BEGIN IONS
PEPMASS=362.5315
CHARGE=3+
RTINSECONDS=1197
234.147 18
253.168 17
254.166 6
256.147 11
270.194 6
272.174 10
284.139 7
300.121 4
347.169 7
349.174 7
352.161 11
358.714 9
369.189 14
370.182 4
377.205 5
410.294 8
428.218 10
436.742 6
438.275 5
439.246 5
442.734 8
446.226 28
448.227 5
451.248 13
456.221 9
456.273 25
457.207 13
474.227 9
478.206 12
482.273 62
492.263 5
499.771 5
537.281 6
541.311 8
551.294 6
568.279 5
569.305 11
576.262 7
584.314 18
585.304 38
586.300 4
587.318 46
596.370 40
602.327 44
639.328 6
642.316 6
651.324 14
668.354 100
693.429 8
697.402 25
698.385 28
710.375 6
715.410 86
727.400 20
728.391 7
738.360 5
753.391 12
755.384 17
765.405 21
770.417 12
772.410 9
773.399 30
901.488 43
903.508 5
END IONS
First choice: SPWIRPDSK
Conf.: very high
Calculated monoisotopic mass: 1084.5665 Da
Precursor error: +5.6 ppm
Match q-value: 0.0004
Species: Homo sapiens
Measured neutral mass: 1084.573 Da
Order not fixed by the main ion series: S8-K9
Explained peaks: 234.147 = y2; 300.121 = internal PDS; 349.174 = y3; 369.189 = internal RPD; 428.218 = y4-18; 442.734 = y7-17^2; 446.226 = y4; 451.248 = y7^2; 456.221 = internal RPDS; 456.273 = internal WIR; 482.273 = internal IRPD; 499.771 = y8^2; 584.314 = y5-18; 585.304 = y5-17; 602.327 = y5; 697.402 = y6-18; 698.385 = y6-17; 715.410 = y6; 765.405 = internal PWIRPD; 901.488 = y7

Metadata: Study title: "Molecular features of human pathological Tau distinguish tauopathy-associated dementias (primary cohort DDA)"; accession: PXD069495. The sample comes from Homo sapiens. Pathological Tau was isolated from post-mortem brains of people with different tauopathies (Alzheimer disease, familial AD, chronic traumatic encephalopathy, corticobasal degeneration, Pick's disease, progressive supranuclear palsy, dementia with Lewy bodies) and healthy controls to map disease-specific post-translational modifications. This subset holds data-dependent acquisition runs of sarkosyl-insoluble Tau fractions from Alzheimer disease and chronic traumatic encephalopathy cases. Conditions of this sample: material: cerebral cortex; clinical group: Alzheimer disease; extract: sarkosyl-insoluble fraction. Proteins were subjected to digestion with trypsin. The spectra were recorded on timsTOF Pro.